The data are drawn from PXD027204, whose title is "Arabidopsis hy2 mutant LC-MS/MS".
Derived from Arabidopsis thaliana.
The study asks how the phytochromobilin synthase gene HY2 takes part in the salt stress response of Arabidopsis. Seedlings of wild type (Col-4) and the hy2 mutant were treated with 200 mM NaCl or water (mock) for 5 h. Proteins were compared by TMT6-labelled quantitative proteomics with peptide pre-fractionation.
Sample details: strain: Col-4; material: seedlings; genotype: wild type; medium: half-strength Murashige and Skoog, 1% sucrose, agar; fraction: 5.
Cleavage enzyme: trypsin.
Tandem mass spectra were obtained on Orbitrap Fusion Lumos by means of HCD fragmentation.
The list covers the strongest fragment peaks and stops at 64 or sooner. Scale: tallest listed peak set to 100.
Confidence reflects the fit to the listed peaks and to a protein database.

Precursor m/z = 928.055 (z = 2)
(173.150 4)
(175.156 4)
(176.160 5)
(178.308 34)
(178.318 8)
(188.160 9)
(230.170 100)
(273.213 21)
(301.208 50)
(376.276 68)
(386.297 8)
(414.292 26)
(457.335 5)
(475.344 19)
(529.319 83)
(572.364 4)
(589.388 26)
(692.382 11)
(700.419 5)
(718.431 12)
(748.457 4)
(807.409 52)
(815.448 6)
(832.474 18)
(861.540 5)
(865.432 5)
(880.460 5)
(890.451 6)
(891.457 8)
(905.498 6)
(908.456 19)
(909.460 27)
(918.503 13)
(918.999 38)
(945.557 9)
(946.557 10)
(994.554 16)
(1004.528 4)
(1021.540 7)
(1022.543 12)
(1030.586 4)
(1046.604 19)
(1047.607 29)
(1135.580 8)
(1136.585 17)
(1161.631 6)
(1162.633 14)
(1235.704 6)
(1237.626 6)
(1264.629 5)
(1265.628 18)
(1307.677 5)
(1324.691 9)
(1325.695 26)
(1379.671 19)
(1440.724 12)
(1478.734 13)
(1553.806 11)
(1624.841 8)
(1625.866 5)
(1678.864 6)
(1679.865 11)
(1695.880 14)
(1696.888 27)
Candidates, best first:
#1 [TMT6plex]-YK[TMT6plex]EDIQLMK[TMT6plex], high
Formula: C76[13C]12H146N15[15N]3O22S; Cleavages seen: 4 of 8; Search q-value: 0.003; Precursor neutral mass: 1854.095 Da
Annotation: y1 (376.276), y4 (748.457), y5 (861.540), b4 (994.554), b6 (1235.704), tag ion (230.170)
Probable second peptide in the scan: [TMT6plex]-ALDYDTLNENVK[TMT6plex] [z=2] - b2 (414.292), y2 (475.344), b3 (529.319), y3 (589.388), b4 (692.382), y4 (718.431), b5 (807.409), y5 (832.474), b6 (908.456), y6 (945.557), b7 (1021.540), y7 (1046.604), b8 (1135.580), y8 (1161.631), b9 (1264.629), y9 (1324.691)